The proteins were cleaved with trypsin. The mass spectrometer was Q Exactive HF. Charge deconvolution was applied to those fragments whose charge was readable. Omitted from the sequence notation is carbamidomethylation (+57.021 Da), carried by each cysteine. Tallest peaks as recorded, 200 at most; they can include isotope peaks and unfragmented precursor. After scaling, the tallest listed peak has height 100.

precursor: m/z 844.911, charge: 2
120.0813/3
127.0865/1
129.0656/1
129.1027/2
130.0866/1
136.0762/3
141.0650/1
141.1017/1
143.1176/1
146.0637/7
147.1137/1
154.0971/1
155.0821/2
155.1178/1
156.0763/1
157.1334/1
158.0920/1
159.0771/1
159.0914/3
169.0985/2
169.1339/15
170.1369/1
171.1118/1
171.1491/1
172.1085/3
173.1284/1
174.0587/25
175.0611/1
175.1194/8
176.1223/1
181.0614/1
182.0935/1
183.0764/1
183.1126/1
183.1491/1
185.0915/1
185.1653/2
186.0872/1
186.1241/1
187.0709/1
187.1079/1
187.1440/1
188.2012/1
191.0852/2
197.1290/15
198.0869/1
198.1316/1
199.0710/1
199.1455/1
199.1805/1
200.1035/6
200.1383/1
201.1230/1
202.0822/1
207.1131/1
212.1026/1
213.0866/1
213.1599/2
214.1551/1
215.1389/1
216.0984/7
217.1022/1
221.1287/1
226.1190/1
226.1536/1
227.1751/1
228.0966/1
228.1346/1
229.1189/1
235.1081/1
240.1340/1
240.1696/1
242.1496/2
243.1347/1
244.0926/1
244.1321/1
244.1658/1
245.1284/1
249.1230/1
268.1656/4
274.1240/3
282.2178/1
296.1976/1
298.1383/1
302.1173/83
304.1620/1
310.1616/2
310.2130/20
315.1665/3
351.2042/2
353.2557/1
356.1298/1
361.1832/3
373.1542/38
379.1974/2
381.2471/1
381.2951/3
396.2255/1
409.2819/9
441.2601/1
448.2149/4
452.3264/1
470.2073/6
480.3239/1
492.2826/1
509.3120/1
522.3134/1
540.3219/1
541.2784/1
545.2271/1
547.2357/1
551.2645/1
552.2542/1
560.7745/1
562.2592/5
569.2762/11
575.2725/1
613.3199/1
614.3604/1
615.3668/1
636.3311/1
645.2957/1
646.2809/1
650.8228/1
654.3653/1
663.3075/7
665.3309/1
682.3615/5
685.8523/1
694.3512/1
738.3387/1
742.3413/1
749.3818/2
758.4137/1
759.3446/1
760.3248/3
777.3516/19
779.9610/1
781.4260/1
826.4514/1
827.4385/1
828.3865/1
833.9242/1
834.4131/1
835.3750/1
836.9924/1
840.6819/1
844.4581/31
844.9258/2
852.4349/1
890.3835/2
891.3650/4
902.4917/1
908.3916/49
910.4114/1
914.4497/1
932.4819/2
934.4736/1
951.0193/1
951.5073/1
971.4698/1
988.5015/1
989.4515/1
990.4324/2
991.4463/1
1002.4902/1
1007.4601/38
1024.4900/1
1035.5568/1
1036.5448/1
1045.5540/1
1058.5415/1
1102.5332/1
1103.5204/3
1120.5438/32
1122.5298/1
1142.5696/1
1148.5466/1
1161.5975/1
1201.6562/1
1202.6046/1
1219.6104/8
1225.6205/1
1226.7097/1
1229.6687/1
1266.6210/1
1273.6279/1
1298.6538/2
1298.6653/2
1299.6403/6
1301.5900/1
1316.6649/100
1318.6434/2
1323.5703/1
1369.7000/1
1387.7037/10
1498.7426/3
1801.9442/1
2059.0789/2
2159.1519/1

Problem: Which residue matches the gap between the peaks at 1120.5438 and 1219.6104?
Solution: The interval measures 99.0666 and matches valine (V), residue mass 99.0684.

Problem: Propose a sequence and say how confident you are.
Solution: [Acetyl]-MQAPVLVMNTNSGER (very high, 99%)

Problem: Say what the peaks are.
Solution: AP-CO internal 141.1017 | a1 146.0637 | y1-NH3 158.0920 | GE-CO internal 159.0771 | AP internal 169.0985 | PV-CO internal 169.1339 | PV-CO internal isotope 170.1369 | QA-CO internal 172.1085 | b1 174.0587 | b1 isotope 175.0611 | y1 175.1194 | y1 isotope 176.1223 | VL-CO internal 185.1653 | GE internal 187.0709 | PV internal 197.1290 | NT-H2O internal 198.0869 | PV internal isotope 198.1316 | QA internal 200.1035 | NS internal 202.0822 | VL internal 213.1599 | NT internal 216.0984 | NT internal isotope 217.1022 | APV internal 268.1656 | a2 274.1240 | b2 302.1173 | y2 304.1620 | PVL internal 310.2130 | b3-NH3 356.1298 | y3 361.1832 | b3 373.1542 | QAPV internal 396.2255 | PVLV internal 409.2819 | y4 448.2149 | b4 470.2073 | PVLVM internal 540.3219 | a5 541.2784 | y5-NH3 545.2271 | b5-H2O 551.2645 | b5-NH3 552.2542 | y10 2+ 560.7745 | y5 562.2592 | b5 569.2762 | y6-H2O 645.2957 | y6-NH3 646.2809 | a6 654.3653 | y6 663.3075 | b6-NH3 665.3309 | b6 682.3615 | y13 2+ 694.3512 | y14-H2O 2+ 749.3818 | y7-H2O 759.3446 | y7-NH3 760.3248 | y7 777.3516 | b7 781.4260 | y8-H2O 890.3835 | y8-NH3 891.3650 | y8 908.3916 | y9-H2O 989.4515 | y9-NH3 990.4324 | y9 1007.4601 | y10-H2O 1102.5332 | y10-NH3 1103.5204 | y10 1120.5438 | y11 1219.6104 | y12-H2O 1298.6538 | y12-NH3 1299.6403 | y12 1316.6649 | y13-H2O 1369.7000 | y13 1387.7037 | y14-NH3 1498.7426